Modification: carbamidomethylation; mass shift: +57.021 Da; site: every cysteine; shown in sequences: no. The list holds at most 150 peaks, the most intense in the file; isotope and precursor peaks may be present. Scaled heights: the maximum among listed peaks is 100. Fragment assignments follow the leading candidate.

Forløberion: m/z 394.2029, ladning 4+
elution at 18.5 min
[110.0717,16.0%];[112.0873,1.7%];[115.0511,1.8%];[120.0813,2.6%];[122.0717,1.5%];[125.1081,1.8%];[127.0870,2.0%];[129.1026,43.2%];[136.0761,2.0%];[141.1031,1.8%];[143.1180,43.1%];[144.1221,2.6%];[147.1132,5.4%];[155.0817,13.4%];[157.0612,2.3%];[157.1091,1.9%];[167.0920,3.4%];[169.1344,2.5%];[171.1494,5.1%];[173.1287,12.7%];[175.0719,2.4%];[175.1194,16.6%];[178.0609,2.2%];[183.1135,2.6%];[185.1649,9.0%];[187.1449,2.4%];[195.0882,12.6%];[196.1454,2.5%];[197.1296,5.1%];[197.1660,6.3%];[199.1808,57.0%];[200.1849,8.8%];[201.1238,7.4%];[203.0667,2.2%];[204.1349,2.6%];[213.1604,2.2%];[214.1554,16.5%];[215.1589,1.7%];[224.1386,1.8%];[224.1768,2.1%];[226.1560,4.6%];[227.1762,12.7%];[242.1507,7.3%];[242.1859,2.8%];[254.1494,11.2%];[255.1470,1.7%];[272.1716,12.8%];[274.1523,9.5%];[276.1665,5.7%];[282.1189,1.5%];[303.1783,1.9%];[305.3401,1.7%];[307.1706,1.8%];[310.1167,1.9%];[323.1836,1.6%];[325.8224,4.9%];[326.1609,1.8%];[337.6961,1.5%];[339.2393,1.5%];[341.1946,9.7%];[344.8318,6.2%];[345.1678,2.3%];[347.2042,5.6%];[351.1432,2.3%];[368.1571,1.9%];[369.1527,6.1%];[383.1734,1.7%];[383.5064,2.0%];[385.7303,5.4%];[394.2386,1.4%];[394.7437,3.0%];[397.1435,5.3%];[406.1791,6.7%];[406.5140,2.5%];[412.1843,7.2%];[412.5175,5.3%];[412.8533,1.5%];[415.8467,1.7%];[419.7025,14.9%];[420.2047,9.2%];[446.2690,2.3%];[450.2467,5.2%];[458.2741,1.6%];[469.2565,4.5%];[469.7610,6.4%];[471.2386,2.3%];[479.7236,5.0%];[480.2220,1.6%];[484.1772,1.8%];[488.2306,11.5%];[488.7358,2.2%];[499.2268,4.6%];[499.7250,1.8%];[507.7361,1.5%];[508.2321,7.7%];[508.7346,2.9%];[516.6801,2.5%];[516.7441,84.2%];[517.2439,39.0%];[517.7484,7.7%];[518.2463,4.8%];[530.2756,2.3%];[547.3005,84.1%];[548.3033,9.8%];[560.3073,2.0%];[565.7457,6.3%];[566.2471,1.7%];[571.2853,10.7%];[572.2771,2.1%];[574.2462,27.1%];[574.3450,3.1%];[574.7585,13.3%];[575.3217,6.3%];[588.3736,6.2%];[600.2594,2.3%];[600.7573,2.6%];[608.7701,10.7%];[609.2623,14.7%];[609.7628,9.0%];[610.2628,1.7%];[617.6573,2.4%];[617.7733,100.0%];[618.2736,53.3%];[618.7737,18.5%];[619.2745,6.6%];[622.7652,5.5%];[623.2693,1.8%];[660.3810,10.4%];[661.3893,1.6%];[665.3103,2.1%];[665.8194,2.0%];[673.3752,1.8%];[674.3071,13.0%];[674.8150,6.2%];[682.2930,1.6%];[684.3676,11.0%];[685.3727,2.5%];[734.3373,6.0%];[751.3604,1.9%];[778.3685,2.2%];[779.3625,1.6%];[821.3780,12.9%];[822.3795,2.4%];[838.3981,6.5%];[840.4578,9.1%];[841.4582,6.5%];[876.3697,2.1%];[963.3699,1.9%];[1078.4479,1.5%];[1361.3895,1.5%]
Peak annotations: immonium H = 110.07; immonium R-17 = 112.09; immonium Y = 136.08; y1-18 = 157.11; internal GH-28 = 167.09; internal LS-28 = 173.13; internal SD-28 = 175.07; y1 = 175.12; internal LS-18 = 183.11; internal GH = 195.09; a2 = 199.18; a2 M+1 = 200.18; internal LS = 201.12; internal SD = 203.07; b2 = 227.18; y2-17 = 255.15; y2 = 272.17; internal GHS = 282.12; internal DGH = 310.12; y7^3 = 325.82; y8^3 = 344.83; y8^3 M+1 = 345.17; y9^3 = 383.17; y9^3 M+1 = 383.51; internal SDGH = 397.14; y10^3 = 412.18; y10^3 M+1 = 412.52; y10^3 M+2 = 412.85; y6^2 = 419.70; y6^2 M+1 = 420.20; y7-17^2 = 479.72; y7-17^2 M+1 = 480.22; y7^2 = 488.23; y7^2 M+1 = 488.74; y8-18^2 = 507.74; y8-17^2 = 508.23; y8-17^2 M+1 = 508.73; y8^2 = 516.74; y8^2 M+1 = 517.24; y8^2 M+2 = 517.75; y8^2 M+3 = 518.25; y9-17^2 = 565.75; y9-17^2 M+1 = 566.25; y9^2 = 574.25; y10-18^2 = 608.77; y10-17^2 = 609.26; y10-17^2 M+1 = 609.76; y10-17^2 M+2 = 610.26; y10^2 = 617.77; y10^2 M+1 = 618.27; y10^2 M+2 = 618.77; y10^2 M+3 = 619.27; y11-18^2 = 665.31; y11^2 = 674.31; y11^2 M+1 = 674.82; y5-17 = 734.34; y5 = 751.36; y6-17 = 821.38; y6-17 M+1 = 822.38; y6 = 838.40
Matches:
- LLLSDGHSCYRPR, 99%
PTMs: only the fixed ones; Theoretical neutral mass: 1572.7831 Da; Mass error: -0.4 ppm; Bond coverage: 9 of 12; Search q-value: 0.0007; Source protein: 40S ribosomal protein S6 (BJF96_g298, A0A366NXJ3); Taxon: Verticillium dahliae; Neutral mass: 1572.782 Da

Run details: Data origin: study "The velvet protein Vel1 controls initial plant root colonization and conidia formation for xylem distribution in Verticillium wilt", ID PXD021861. Sample: Verticillium dahliae JR2. Experimental condition: strain: JR2; material: vegetative mycelium; medium: potato dextrose medium; time: 72 h growth; extract: GFP-Trap affinity pull-down eluate. Cleavage enzyme: trypsin. Mass spectrometer: Q Exactive HF. Fragmentation method: HCD.